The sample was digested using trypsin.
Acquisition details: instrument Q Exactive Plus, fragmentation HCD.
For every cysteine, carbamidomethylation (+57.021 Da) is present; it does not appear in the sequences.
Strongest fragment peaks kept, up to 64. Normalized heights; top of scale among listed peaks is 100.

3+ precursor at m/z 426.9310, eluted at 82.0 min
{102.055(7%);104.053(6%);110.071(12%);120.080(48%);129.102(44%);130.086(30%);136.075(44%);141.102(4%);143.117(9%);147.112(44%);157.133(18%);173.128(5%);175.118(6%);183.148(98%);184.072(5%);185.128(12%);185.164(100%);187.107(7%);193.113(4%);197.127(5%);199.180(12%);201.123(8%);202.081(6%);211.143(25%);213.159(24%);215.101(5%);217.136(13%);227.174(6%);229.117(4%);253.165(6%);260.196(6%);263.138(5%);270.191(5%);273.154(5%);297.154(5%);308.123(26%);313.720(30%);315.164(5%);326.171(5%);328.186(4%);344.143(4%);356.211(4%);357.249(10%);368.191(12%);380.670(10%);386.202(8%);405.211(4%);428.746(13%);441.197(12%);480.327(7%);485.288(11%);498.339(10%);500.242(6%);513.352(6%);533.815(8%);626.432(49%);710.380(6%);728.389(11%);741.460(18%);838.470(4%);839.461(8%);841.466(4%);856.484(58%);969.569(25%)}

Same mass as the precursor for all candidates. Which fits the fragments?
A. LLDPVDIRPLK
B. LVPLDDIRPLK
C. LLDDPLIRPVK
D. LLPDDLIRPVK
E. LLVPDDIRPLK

LVPLDDIRPLK (B). Matching b and y ions: 8 for A, 13 for B, 2 for C, 2 for D and 10 for E.

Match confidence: 0.99
Peak identities: [(129.102, "y1-H2O"), (130.086, "y1-NH3"), (147.112, "y1"), (183.148, "internal-PL-CO"), (185.164, "a2"), (197.127, "internal-VP"), (201.123, "internal-LD-CO"), (211.143, "internal-PL"), (213.159, "b2"), (229.117, "internal-LD"), (260.196, "y2"), (270.191, "internal-IR"), (313.720, "y5++"), (326.171, "internal-PLD"), (344.143, "internal-LDD"), (356.211, "y9+++"), (357.249, "y3"), (428.746, "y7++"), (441.197, "internal-PLDD"), (480.327, "internal-IRPL"), (485.288, "y8++"), (500.242, "internal-DDIR"), (513.352, "y4"), (533.815, "y9++"), (626.432, "y5"), (710.380, "internal-PLDDIR"), (741.460, "y6"), (838.470, "y7-H2O"), (839.461, "y7-NH3"), (856.484, "y7"), (969.569, "y8")]